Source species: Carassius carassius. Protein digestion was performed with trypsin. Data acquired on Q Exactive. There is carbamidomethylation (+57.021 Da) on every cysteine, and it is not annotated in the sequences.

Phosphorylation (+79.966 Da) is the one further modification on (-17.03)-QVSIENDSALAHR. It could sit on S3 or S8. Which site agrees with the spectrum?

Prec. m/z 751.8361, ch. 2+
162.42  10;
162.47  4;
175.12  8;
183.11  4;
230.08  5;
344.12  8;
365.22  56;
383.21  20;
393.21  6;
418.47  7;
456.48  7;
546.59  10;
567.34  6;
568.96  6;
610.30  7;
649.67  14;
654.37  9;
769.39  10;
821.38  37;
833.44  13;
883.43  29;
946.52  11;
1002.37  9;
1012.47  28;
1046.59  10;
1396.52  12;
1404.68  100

Result: site S3, (-17.03)-QVS(+79.97)IENDSALAHR. What is seen for y7 at 769.39, y8 at 883.43 and y9 at 1012.47 fits S3 and does not fit S8.

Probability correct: 99%
Peak identities: y1 = 175.12, a2 = 183.11, y3 = 383.21, b4-H3PO4 = 393.21, y5 = 567.34, y6 = 654.37, y7 = 769.39, y8 = 883.43, y9 = 1012.47